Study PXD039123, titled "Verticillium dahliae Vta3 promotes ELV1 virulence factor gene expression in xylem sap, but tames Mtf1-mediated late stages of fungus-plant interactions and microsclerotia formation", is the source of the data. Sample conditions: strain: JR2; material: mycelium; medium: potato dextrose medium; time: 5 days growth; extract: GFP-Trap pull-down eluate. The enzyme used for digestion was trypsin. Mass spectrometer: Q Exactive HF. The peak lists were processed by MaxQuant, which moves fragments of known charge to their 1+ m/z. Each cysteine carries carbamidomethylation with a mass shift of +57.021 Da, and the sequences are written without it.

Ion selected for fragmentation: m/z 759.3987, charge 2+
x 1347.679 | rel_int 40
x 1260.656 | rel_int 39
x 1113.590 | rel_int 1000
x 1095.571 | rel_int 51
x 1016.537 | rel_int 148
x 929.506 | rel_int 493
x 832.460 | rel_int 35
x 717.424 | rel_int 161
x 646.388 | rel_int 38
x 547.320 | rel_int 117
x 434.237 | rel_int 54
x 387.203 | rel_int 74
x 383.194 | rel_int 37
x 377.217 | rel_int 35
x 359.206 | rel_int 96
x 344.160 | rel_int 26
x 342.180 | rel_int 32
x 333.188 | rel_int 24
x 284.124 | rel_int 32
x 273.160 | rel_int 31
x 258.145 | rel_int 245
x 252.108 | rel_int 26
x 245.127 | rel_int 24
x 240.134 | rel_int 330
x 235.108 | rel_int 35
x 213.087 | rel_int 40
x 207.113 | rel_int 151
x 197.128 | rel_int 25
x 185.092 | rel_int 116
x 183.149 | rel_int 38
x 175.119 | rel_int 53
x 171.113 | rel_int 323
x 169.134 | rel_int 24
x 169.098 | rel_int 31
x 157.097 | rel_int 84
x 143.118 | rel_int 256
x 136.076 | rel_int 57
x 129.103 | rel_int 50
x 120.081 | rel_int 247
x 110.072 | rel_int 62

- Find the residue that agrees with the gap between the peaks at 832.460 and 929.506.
  The gap amounts to 97.046; the matching residue is proline (P) at residue mass 97.053.

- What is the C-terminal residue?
  Arginine, R.

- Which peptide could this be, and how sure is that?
  AVSFPSPDAVLTASR
Confidence in the match: 0.99

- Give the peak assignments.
  120.081 = imm. F | 143.118 = a2 | 157.097 = internal PS-CO | 171.113 = b2 | 175.119 = y1 | 185.092 = internal PS | 207.113 = internal SF-CO | 213.087 = internal PD | 235.108 = internal SF | 240.134 = b3-H2O | 245.127 = y2-NH3 | 258.145 = b3 | 284.124 = internal PDA | 333.188 = y3 | 383.194 = internal PDAV | 387.203 = b4-H2O | 434.237 = y4 | 547.320 = y5 | 646.388 = y6 | 717.424 = y7 | 832.460 = y8 | 929.506 = y9 | 1016.537 = y10 | 1095.571 = y11-H2O | 1113.590 = y11 | 1260.656 = y12 | 1347.679 = y13

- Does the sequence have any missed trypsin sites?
  No missed cleavages.

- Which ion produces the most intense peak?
  The peak at m/z 1113.590 belongs to y11, i.e. the last 11 residues (PSPDAVLTASR), charge 1+.

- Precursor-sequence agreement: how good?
  Using the theoretical m/z of 759.4016, one obtains an error of -3.8 ppm.